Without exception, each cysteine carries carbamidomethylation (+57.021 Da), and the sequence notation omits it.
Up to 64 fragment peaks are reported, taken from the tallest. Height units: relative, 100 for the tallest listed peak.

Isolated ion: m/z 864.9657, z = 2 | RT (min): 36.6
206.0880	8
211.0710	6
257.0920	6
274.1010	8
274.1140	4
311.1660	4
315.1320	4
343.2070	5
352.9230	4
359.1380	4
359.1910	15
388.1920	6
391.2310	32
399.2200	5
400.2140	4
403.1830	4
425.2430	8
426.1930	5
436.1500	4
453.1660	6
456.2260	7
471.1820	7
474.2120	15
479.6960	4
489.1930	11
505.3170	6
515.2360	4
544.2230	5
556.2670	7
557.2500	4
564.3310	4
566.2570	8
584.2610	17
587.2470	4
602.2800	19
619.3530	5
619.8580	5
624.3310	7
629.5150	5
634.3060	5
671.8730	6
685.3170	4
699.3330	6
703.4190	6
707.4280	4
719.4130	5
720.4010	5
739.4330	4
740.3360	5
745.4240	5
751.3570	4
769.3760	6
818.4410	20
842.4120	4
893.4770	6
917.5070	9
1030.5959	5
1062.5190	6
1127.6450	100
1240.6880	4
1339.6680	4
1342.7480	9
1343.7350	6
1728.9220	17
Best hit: ASDISQPLVDAQIPFK (prob. 99%)
Modifications: none
Chemical formula: C78H125N19O25
Error: +4.3 ppm
Share of listed intensity explained: 57%
Bond coverage: 9 of 15
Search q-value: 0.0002
Source protein: Uncharacterized protein LOC104218860 (LOC104218860, A0A1U7VN04)
Residues: 123-138
Fragment matches:
206.0880	8 unassigned
211.0710	6 unassigned
257.0920	6 unassigned
274.1010	8 b3
274.1140	4 unassigned
311.1660	4 unassigned
315.1320	4 int(DAQ)
343.2070	5 unassigned
352.9230	4 unassigned
359.1380	4 unassigned
359.1910	15 unassigned
388.1920	6 unassigned
391.2310	32 y3
399.2200	5 unassigned
400.2140	4 unassigned
403.1830	4 int(SDIS)
425.2430	8 int(PLVD)
426.1930	5 unassigned
436.1500	4 unassigned
453.1660	6 unassigned
456.2260	7 unassigned
471.1820	7 unassigned
474.2120	15 b5
479.6960	4 unassigned
489.1930	11 unassigned
505.3170	6 unassigned
515.2360	4 unassigned
544.2230	5 unassigned
556.2670	7 unassigned
557.2500	4 unassigned
564.3310	4 y10++
566.2570	8 unassigned
584.2610	17 b6-H2O
587.2470	4 unassigned
602.2800	19 b6
619.3530	5 y11-H2O++
619.8580	5 y11-H2O++ isotope
624.3310	7 unassigned
629.5150	5 unassigned
634.3060	5 unassigned
671.8730	6 y12++
685.3170	4 unassigned
699.3330	6 b7
703.4190	6 y6
707.4280	4 unassigned
719.4130	5 y13-H2O++
720.4010	5 unassigned
739.4330	4 unassigned
740.3360	5 unassigned
745.4240	5 unassigned
751.3570	4 unassigned
769.3760	6 unassigned
818.4410	20 y7
842.4120	4 unassigned
893.4770	6 b9-H2O
917.5070	9 y8
1030.5959	5 y9
1062.5190	6 unassigned
1127.6450	100 y10
1240.6880	4 unassigned
1339.6680	4 unassigned
1342.7480	9 y12
1343.7350	6 unassigned
1728.9220	17 p

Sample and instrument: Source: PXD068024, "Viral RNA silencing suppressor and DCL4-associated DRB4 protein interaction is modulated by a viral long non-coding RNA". The sample was obtained from Nicotiana benthamiana. The sample: material: leaf; treatment: TurboID-EYFP-p14 (bait); extract: streptavidin enrichment of biotinylated proteins; dose: 200 µM biotin; time: 40 h post-infiltration plus 6 h biotin; method: timsTOF Pro 2, DDA. Digestion enzyme: trypsin.